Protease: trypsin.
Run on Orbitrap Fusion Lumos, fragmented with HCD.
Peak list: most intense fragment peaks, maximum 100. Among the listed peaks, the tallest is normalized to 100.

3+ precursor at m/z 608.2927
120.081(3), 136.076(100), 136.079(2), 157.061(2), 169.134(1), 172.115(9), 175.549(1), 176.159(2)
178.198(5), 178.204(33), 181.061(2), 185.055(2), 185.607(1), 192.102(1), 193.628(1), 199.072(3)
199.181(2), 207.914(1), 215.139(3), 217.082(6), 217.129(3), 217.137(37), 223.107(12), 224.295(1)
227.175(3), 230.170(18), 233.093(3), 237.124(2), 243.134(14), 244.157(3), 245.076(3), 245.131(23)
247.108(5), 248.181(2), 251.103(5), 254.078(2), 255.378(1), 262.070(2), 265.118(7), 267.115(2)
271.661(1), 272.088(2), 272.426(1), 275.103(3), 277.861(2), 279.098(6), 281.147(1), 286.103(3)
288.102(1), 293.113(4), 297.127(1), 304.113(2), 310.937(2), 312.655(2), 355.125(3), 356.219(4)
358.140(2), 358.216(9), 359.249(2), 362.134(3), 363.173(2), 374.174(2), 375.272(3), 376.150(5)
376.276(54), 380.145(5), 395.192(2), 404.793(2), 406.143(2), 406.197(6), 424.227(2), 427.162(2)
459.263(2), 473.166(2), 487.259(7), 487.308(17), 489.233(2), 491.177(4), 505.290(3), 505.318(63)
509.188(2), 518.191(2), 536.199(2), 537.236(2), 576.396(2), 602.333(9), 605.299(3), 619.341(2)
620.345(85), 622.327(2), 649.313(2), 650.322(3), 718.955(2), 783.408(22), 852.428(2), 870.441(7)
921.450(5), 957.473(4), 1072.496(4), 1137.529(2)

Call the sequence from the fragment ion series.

The precursor ion at m/z 608.2927 carries charge 3+, so its neutral mass is 1821.856 Da.

Reading the y ions from the C-terminus, with water plus a proton (19.018) as the start:
y1 376.276: +357.258 = K(+229.16)
y2 505.318: +129.042 = E
y3 620.345: +115.027 = D
y4 783.408: +163.063 = Y
y5 870.441: +87.033 = S
y6 957.473: +87.032 = S
y7 1072.496: +115.023 = D
From the last y ion to the intact peptide (MH+): 750.37 = a gap of unknown composition

Take a proton (1.007) as the start and read the b series from the N-terminus:
b2 245.131: +244.124 = a gap consistent with F + P, or L/I + M
b3 358.216: +113.085 = L/I
b4 487.259: +129.043 = E
b5 650.322: +163.063 = Y

Across the two ladders, b 650.322 to the complement of y 1072.496: 101.05 = T

What the steps support is [244.124]LEYTDSSYDEK[TMT6plex]; they leave the rest open. Read L as L or I.

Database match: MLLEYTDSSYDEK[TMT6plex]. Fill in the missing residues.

Gap 244.124 -> ML (244.125)
Total: 1821.855 Da calculated, 1821.856 Da from the precursor.

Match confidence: confident
Assignments:
376.28: y1
505.32: y2
620.35: y3
783.41: y4
870.44: y5
957.47: y6
1072.50: y7
245.13: b2
358.22: b3
487.26: b4
650.32: b5
359.25: y1-NH3
487.31: y2-H2O
244.16: y2-H2O++
602.33: y3-H2O
852.43: y5-H2O
217.14: a2
459.26: a4
622.33: a5
199.07: internal TD-H2O
199.18: internal LL-CO
215.14: internal LE-CO
217.08: internal TD
223.11: internal SY-CO
227.18: internal LL
233.09: internal SY-H2O
237.12: internal YT-CO
243.13: internal LE
245.08: internal DE
247.11: internal YT-H2O
251.10: internal SY
265.12: internal YT
275.10: internal EY-H2O
279.10: internal YD
286.10: internal TDS-H2O
293.11: internal EY
304.11: internal TDS
356.22: internal LLE
362.13: internal YTD-H2O
380.15: internal YTD
406.20: internal LEY
509.19: internal EYTD
136.08: imm Y
230.17: cleaved tag